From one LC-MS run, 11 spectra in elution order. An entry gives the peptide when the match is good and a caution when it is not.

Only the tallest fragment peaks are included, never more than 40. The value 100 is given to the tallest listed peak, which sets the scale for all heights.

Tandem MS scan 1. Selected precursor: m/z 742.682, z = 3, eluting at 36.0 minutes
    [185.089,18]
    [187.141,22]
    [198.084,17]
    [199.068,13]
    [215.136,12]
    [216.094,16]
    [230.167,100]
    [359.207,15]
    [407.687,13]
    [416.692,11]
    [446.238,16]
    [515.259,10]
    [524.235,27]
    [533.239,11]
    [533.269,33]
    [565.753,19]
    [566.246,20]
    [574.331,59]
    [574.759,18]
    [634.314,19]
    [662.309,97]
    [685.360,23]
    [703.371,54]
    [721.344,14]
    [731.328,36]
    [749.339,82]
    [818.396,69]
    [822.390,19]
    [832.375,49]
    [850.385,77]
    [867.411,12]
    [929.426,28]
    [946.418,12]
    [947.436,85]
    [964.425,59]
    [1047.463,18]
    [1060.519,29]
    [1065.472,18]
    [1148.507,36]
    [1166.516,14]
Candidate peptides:
1. [+229.1629]-ESSESTNTTIEDEDT[-18.0106]K[+229.1629]	55%
2. [+229.1629]-ESSESTNTTIEDED[-18.0106]TK[+229.1629]	35%
Interpreted peaks (best match): 574.331 is y3, 703.371 is y4, 818.396 is y5, 947.436 is y6, 1060.519 is y7, 359.207 is b1, 446.238 is b2, 533.269 is b3, 662.309 is b4, 749.339 is b5, 850.385 is b6, 964.425 is b7, 1065.472 is b8, 1166.516 is b9, 685.360 is y4-H2O, 929.426 is y6-H2O, 515.259 is b3-H2O, 731.328 is b5-H2O, 832.375 is b6-H2O, 946.418 is b7-H2O, 1047.463 is b8-H2O, 1148.507 is b9-H2O, 634.314 is a4, 721.344 is a5, 822.390 is a6, 187.141 is internal-TI-CO, 198.084 is internal-TN-H2O, 199.068 is internal-DT[-18.0106], 215.136 is internal-TI, 216.094 is internal-TN, 230.167 is intact tag

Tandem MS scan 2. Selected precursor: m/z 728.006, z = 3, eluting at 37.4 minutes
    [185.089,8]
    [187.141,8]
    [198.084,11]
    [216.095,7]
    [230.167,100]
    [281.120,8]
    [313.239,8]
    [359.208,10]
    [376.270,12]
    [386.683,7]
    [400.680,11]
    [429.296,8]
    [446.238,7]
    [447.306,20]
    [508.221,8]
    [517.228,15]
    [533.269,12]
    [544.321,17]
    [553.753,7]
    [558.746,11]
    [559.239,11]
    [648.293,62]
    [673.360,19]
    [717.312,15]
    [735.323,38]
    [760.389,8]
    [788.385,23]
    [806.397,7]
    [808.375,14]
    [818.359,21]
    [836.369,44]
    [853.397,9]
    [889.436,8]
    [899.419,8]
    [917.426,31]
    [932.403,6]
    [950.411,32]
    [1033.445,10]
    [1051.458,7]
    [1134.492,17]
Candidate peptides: no peptide assigned

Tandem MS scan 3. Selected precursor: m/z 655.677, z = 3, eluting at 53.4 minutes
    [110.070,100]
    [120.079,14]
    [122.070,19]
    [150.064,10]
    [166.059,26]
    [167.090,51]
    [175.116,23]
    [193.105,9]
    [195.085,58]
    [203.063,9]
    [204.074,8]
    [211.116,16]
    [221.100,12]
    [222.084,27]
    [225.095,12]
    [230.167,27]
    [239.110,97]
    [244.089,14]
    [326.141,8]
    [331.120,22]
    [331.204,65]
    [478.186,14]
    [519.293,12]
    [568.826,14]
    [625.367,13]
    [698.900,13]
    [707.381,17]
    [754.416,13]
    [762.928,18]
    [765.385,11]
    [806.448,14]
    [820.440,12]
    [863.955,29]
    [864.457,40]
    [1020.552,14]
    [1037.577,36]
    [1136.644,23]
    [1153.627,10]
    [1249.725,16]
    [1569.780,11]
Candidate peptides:
1. THSDQFLVSFK[+229.1629]DVGR	99%
Interpreted peaks: 175.116 is y1, 331.204 is y3, 1037.577 is y7, 519.293 is y7 2+, 1136.644 is y8, 568.826 is y8 2+, 1249.725 is y9, 625.367 is y9 2+, 698.900 is y10 2+, 762.928 is y11 2+, 820.440 is y12 2+, 863.955 is y13 2+, 239.110 is b2, 326.141 is b3, 1020.552 is y7-NH3, 754.416 is y11-NH3 2+, 221.100 is b2-H2O, 211.116 is a2, 203.063 is internal-SD, 225.095 is internal-HS, 244.089 is internal-DQ, 331.120 is internal-SDQ, 478.186 is internal-SDQF, 707.381 is internal-SFK[+229.1629]D, 110.070 is immonium H, 120.079 is immonium F, 230.167 is intact tag, 864.457 is y13 2+ 13C

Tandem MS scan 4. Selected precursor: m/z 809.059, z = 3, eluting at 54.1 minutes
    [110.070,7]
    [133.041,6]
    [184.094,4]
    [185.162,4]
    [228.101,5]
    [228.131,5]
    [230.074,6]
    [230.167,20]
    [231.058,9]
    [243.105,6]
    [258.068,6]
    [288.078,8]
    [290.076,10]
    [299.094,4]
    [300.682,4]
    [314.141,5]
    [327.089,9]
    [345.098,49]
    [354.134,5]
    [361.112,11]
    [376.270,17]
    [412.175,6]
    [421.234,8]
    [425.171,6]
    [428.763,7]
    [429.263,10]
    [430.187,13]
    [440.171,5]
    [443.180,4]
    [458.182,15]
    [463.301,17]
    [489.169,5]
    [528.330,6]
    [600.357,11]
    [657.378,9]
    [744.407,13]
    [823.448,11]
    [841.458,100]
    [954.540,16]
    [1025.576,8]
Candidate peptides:
1. DDGGIVIC[+57.0215]EAQNQALPSGHSK[+229.1629]	99%
Interpreted peaks: 376.270 is y1, 463.301 is y2, 600.357 is y3, 300.682 is y3 2+, 657.378 is y4, 744.407 is y5, 841.458 is y6, 421.234 is y6 2+, 954.540 is y7, 1025.576 is y8, 231.058 is b2, 288.078 is b3, 345.098 is b4, 458.182 is b5, 823.448 is y6-H2O, 327.089 is b4-H2O, 440.171 is b5-H2O, 430.187 is a5, 228.131 is internal-GGI, 230.074 is internal-DGG, 243.105 is internal-QN, 290.076 is internal-C[+57.0215]E, 314.141 is internal-AQN, 361.112 is internal-C[+57.0215]EA, 443.180 is internal-EAQN, 489.169 is internal-C[+57.0215]EAQ, 110.070 is immonium H, 133.041 is immonium C(cam), 230.167 is intact tag

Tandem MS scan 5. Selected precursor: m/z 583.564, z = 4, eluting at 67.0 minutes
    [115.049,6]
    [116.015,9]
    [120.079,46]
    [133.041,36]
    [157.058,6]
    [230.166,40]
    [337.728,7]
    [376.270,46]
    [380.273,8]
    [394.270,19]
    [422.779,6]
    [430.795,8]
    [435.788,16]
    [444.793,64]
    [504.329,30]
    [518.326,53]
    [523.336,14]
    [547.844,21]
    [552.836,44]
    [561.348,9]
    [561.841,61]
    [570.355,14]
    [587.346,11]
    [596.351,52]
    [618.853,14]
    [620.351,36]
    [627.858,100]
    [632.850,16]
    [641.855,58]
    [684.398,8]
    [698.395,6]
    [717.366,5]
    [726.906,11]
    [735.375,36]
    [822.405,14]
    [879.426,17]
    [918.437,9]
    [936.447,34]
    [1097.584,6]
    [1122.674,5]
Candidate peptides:
1. [+229.1629]-SK[+229.1629]LTFSC[+57.0215]LGGSDN[-17.0265]FK[+229.1629]	75%
Interpreted peaks: 376.270 is y1, 523.336 is y2, 620.351 is y3, 735.375 is y4, 822.405 is y5, 879.426 is y6, 936.447 is y7, 337.728 is b2 2+, 394.270 is b3 2+, 444.793 is b4 2+, 518.326 is b5 2+, 1122.674 is b6, 561.841 is b6 2+, 641.855 is b7 2+, 698.395 is b8 2+, 726.906 is b9 2+, 717.366 is y4-H2O, 918.437 is y7-H2O, 435.788 is b4-H2O 2+, 552.836 is b6-H2O 2+, 632.850 is b7-H2O 2+, 115.049 is internal-GG, 120.079 is immonium F, 133.041 is immonium C(cam), 230.166 is intact tag

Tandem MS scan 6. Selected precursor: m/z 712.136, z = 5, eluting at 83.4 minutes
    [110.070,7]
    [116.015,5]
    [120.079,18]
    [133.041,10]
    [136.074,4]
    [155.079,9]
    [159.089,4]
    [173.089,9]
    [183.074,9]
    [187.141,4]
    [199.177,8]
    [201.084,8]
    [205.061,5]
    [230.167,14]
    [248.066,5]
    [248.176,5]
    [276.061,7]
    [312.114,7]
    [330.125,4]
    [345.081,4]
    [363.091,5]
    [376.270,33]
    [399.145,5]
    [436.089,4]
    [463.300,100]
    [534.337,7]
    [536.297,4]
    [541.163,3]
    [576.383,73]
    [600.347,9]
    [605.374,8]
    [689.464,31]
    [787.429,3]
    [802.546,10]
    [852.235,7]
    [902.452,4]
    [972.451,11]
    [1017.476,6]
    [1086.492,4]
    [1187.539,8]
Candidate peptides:
1. EAESC[+57.0215]DC[+57.0215]LQGFQLTHSLGGGTGSGM[+15.9949]GTLLISK[+229.1629]	90%
Interpreted peaks: 376.270 is y1, 463.300 is y2, 576.383 is y3, 689.464 is y4, 802.546 is y5, 201.084 is b2, 330.125 is b3, 852.235 is b7, 183.074 is b2-H2O, 312.114 is b3-H2O, 399.145 is b4-H2O, 173.089 is a2, 205.061 is internal-GM[+15.9949], 248.066 is internal-SC[+57.0215], 276.061 is internal-C[+57.0215]D, 345.081 is internal-SC[+57.0215]D-H2O, 363.091 is internal-SC[+57.0215]D, 436.089 is internal-C[+57.0215]DC[+57.0215], 110.070 is immonium H, 120.079 is immonium F, 133.041 is immonium C(cam), 230.167 is intact tag

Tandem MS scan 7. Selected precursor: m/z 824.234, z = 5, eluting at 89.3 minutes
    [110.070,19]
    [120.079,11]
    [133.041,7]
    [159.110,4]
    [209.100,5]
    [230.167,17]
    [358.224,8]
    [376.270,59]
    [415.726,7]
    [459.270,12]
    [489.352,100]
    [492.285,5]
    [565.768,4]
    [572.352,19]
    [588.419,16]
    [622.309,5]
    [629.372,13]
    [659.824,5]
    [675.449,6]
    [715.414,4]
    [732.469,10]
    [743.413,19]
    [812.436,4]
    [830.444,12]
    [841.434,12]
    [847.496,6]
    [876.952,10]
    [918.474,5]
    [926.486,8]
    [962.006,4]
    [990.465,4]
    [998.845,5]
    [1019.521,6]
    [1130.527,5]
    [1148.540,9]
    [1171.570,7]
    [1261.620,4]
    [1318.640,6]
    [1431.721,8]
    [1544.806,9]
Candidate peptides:
1. [+229.1629]-QTIGNSC[+57.0215]GTIGLIHAVANNQDK[+229.1629]LEFEDGSVLK[+229.1629] at M+1	45%
2. [+229.1629]-QTIGNSC[+57.0215]GTIGLIHAVAN[+0.9840]NQDK[+229.1629]LEFEDGSVLK[+229.1629]	35%
3. [+229.1629]-QTIGNSC[+57.0215]GTIGLIHAVANN[+0.9840]QDK[+229.1629]LEFEDGSVLK[+229.1629]	5%
Interpreted peaks (best match): 376.270 is y1, 489.352 is y2, 588.419 is y3, 675.449 is y4, 732.469 is y5, 847.496 is y6, 812.436 is y18 3+, 358.224 is b1, 459.270 is b2, 572.352 is b3, 629.372 is b4, 743.413 is b5, 830.444 is b6, 990.465 is b7, 1148.540 is b9, 1261.620 is b10, 1318.640 is b11, 1431.721 is b12, 1544.806 is b13, 841.434 is b14 2+, 876.952 is b15 2+, 926.486 is b16 2+, 962.006 is b17 2+, 1130.527 is b9-H2O, 715.414 is a5, 209.100 is internal-HA, 110.070 is immonium H, 120.079 is immonium F, 133.041 is immonium C(cam), 230.167 is intact tag

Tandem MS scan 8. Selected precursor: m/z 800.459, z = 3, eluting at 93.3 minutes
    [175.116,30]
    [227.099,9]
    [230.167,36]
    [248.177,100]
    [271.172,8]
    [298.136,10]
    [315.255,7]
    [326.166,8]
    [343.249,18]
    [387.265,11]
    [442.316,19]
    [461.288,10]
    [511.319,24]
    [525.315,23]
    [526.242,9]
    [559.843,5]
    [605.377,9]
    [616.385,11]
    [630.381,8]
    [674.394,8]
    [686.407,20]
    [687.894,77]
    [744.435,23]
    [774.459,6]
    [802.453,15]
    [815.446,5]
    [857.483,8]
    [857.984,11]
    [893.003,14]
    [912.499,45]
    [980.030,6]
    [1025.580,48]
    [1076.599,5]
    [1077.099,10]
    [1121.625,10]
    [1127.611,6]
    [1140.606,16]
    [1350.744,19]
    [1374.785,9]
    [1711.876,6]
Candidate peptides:
1. [+229.1629]-LEVK[+229.1629]M[+15.9949]EIGLPD[-18.0106]EK[+229.1629]GR	25%
2. [+229.1629]-LEVK[+229.1629]M[+15.9949]EIGLPDE[-18.0106]K[+229.1629]GR	15%
Interpreted peaks (best match): 175.116 is y1, 815.446 is y5, 912.499 is y6, 1025.580 is y7, 343.249 is b1, 1374.785 is b8, 687.894 is b8 2+, 744.435 is b9 2+, 315.255 is a1, 230.167 is intact tag

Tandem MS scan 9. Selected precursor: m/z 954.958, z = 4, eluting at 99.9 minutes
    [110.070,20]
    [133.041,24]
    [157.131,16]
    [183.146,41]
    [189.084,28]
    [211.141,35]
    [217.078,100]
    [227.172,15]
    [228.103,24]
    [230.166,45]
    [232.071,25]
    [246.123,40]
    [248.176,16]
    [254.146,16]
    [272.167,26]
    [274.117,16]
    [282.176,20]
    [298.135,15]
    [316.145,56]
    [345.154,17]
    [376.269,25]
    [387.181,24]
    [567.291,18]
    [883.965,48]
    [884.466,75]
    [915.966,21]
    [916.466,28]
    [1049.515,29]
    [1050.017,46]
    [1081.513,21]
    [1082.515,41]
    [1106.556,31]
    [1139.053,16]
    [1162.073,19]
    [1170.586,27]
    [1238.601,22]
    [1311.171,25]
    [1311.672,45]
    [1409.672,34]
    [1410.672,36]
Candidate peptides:
1. SEVAC[+57.0215]LLASSDPLAQISEDK[+229.1629]PYAELWM[+15.9949]GTHPR	55%
Interpreted peaks: 272.167 is y2, 567.291 is y5, 915.966 is y13 2+, 1081.513 is y16 2+, 217.078 is b2, 316.145 is b3, 387.181 is b4, 1409.672 is y12-CH4SO, 883.965 is y13-CH4SO 2+, 1049.515 is y16-CH4SO 2+, 298.135 is b3-H2O, 189.084 is a2, 282.176 is internal-PLA, 345.154 is internal-AC[+57.0215]L, 110.070 is immonium H, 133.041 is immonium C(cam), 230.166 is intact tag, 884.466 is y13-CH4SO 2+ 13C, 916.466 is y13 2+ 13C, 1050.017 is y16-CH4SO 2+ 13C, 1410.672 is y12-CH4SO 13C

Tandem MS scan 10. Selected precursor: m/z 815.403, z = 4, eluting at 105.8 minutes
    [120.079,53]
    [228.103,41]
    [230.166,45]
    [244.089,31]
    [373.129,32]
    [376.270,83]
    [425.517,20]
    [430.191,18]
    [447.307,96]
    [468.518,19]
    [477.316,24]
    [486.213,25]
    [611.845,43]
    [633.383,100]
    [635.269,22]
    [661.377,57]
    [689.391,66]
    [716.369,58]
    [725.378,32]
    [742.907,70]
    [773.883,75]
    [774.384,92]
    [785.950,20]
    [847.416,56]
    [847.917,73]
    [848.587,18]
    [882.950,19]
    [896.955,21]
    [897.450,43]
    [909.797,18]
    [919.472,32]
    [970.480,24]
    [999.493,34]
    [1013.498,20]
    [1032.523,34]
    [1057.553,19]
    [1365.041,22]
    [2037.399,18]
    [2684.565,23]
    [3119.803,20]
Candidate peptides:
1. [+229.1629]-SGPFGQIFRPDN[+0.9840]FVFGQSGAGNN[+0.9840]WAK[+229.1629]	65%
2. [+229.1629]-SGPFGQIFRPDN[+0.9840]FVFGQSGAGN[+0.9840]NWAK[+229.1629]	25%
Interpreted peaks (best match): 376.270 is y1, 447.307 is y2, 633.383 is y3, 919.472 is y6, 716.369 is b11 2+, 773.883 is b12 2+, 847.416 is b13 2+, 896.955 is b14 2+, 970.480 is b15 2+, 774.384 is y13-H2O 2+, 847.917 is y14-H2O 2+, 120.079 is immonium F, 230.166 is intact tag, 897.450 is b14 2+ 13C

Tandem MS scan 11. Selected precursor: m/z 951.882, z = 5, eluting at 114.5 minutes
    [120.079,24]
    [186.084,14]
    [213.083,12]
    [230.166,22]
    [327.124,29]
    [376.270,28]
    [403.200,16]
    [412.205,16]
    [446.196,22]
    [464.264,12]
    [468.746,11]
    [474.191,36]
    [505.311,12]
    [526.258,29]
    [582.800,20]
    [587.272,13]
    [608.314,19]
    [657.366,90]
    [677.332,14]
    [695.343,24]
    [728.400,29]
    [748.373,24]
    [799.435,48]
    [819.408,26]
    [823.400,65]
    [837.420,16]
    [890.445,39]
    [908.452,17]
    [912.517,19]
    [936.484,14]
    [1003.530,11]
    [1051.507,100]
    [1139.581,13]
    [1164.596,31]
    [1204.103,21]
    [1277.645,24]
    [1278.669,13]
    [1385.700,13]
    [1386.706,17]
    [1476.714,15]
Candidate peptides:
1. [+229.1629]-AYSGSQIDILIDQGK[+229.1629]DDEFLSNGQLLPDNFIAAC[+57.0215]T[-18.0106]EK[+229.1629]	40%
Interpreted peaks: 376.270 is y1, 505.311 is y2, 748.373 is y4, 819.408 is y5, 890.445 is y6, 1003.530 is y7, 1476.714 is y11, 464.264 is b2, 608.314 is b4, 695.343 is b5, 823.400 is b6, 936.484 is b7, 1051.507 is b8, 1164.596 is b9, 1139.581 is b17 2+, 1204.103 is b18 2+, 1277.645 is b19 2+, 677.332 is b5-H2O, 186.084 is internal-QG, 213.083 is internal-PD, 327.124 is internal-PDN, 474.191 is internal-PDNF, 587.272 is internal-PDNFI, 120.079 is immonium F, 230.166 is intact tag

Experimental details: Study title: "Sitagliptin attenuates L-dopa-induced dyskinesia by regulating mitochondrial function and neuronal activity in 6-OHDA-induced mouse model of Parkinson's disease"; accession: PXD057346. The sample was obtained from Mus musculus. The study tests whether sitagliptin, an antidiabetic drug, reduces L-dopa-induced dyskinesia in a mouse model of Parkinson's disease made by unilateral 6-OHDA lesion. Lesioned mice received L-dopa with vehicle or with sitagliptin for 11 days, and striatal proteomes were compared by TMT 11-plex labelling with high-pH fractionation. The protease used was trypsin. Acquisition details: instrument Orbitrap Exploris 240, fragmentation HCD.